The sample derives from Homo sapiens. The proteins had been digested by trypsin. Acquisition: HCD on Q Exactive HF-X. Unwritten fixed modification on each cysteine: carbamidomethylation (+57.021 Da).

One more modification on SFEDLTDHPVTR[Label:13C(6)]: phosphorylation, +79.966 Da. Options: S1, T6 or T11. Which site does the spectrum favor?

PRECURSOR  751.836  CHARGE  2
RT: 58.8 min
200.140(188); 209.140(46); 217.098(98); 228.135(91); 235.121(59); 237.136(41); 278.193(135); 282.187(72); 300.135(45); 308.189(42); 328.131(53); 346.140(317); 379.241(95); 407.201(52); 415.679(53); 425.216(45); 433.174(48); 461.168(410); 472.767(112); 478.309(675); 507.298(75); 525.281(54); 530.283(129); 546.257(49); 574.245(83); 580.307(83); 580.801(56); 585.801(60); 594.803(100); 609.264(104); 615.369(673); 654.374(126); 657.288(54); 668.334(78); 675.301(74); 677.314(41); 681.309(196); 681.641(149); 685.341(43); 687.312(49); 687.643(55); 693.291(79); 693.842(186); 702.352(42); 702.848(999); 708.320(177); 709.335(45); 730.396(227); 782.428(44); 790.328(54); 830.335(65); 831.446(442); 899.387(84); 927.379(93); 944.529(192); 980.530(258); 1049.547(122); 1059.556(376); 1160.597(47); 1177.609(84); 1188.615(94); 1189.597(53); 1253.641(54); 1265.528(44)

Site: S1. Peptide: S[Phospho]FEDLTDHPVTR[Label:13C(6)]. Ion evidence (y7 at 831.446, y8 at 944.529 and y9 at 1059.556) fits S1, not T6. Evidence: y4 at 478.309, y5 at 615.369 and y7 at 831.446. Fits S1. Does not fit T11.

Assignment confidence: near certain, 99%
Peak identities: prec-H3PO4²⁺ = 702.848; y4 = 478.309; y5 = 615.369; y7 = 831.446; b4-H3PO4 = 461.168; y9 = 1059.556; b3-H3PO4 = 346.140; y6 = 730.396; y8 = 944.529; y9²⁺ = 530.283; y8²⁺ = 472.767; y10²⁺ = 594.803; b2-H3PO4 = 217.098; b8-H3PO4 = 927.379; y11²⁺ = 668.334; b6-H3PO4 = 675.301; y2 = 282.187; y10-H2O²⁺ = 585.801; int(HP) = 235.121; b7-H3PO4 = 790.328